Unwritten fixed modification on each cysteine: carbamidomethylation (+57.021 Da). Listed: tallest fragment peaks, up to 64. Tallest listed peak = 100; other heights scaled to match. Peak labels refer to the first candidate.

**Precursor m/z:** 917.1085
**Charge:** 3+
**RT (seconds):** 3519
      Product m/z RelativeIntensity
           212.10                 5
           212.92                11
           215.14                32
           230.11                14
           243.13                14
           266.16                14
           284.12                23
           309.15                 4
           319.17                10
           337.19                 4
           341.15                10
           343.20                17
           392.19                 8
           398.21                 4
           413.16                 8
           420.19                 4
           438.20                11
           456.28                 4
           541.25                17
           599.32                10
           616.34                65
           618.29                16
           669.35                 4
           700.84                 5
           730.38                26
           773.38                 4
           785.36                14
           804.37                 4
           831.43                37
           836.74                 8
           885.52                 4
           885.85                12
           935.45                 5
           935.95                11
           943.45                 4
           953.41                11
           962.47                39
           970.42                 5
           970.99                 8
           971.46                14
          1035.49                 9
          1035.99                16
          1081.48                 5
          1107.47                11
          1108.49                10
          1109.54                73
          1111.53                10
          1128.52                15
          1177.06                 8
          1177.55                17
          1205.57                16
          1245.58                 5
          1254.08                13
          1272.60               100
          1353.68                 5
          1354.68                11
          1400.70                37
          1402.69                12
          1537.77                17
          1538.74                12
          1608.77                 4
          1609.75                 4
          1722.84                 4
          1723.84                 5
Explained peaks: y3+ +SGR at 319.17 | y6+ +PSL at 616.34 | y7+ +N at 730.38 | y8+ +T at 831.43 | y9+ +M at 962.47 | y10+ +F at 1109.54 | y11+ +Y at 1272.60 | y12+ +K at 1400.70 | y12++ at 700.84 | y13+ +H at 1537.77 | y14+ +A at 1608.77 | y15+ +N at 1722.84 | y16++ +F at 935.45 | y17++ +A at 970.99 | y18++ +E at 1035.49 | y20++ +GE at 1128.52 | y21++ +P at 1177.06 | y22++ +G at 1205.57 | y23++ +P at 1254.08 | b2+ +IE at 243.13 | y6-NH3+ at 599.32 | y23-NH3++ at 1245.58 | a2+ at 215.14 | internal NP at 212.10 | internal HK at 266.16 | internal EPG at 284.12 | internal PGPG at 309.15 | internal GPGE at 341.15 | internal PGEE at 413.16 | internal PGPGE at 438.20 | y18++ isotope at 1035.99 | y15+ isotope at 1723.84
Top candidate: IEPGPGEEAFNAHKYFMTNPSLSGR - firm
Mods: none | Formula: C122H181N33O38S | Calculated mass: 2748.2966 Da | Precursor error: +2.6 ppm | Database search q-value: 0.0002 | Order not shown by the fragments: I1-E2, G6-E7, P20-L22, S23-R25

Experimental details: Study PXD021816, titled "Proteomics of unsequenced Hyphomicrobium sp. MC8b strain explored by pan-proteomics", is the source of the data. Material from Hyphomicrobium sp. MC8b was analysed. Experimental condition: strain: MC8b; material: cells; medium: mineral minimal medium; time: exponential phase; genome: PRJEB40967. Proteins were subjected to digestion with trypsin. These spectra were measured on Q Exactive HF.